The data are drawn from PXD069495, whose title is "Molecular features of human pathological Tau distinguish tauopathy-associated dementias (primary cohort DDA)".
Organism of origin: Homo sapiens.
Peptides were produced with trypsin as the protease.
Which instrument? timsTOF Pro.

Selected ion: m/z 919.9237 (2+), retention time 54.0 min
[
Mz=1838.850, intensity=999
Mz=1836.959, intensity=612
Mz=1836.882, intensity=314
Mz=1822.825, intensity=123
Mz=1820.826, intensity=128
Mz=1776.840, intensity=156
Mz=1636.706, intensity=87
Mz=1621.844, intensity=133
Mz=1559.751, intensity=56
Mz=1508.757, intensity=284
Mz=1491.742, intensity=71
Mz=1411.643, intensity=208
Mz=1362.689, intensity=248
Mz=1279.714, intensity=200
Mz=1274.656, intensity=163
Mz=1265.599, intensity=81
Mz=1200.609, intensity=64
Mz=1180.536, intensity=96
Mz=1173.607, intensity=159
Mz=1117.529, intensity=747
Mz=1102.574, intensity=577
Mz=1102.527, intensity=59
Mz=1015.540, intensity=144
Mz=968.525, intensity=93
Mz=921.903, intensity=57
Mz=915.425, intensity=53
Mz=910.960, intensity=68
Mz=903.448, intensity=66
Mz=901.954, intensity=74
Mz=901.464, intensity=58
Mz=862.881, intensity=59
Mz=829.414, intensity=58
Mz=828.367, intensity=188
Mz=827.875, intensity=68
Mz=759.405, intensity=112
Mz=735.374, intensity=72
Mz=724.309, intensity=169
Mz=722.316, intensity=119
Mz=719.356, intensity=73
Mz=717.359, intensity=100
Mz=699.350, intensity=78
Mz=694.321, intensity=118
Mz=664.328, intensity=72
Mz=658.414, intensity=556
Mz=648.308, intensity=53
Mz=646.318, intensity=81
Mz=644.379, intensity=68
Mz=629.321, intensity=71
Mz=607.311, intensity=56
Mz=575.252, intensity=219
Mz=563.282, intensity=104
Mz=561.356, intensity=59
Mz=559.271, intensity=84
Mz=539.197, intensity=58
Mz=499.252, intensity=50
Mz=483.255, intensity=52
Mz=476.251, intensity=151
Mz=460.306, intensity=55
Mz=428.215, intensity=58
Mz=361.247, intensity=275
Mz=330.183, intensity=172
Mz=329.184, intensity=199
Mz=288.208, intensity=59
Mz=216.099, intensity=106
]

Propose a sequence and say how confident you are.
AIQDM[+15.9949]FPNM[+15.9949]DQEVIR, probability 99%

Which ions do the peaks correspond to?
[(288.208, "y2"), (428.215, "b4"), (559.271, "y9^2"), (575.252, "b5"), (644.379, "y5"), (722.316, "b6"), (759.405, "y6"), (827.875, "y13^2"), (915.425, "b8-H2O"), (1117.529, "y9"), (1200.609, "y10-CH4SO"), (1411.643, "y11"), (1636.706, "y13-H2O"), (1838.850, "parent")]

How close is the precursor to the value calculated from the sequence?
The mass error is -0.6 ppm, as the calculated m/z is 919.9242.

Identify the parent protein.
Toll-interacting protein (TOLLIP, Q9H0E2), residues 236 to 250.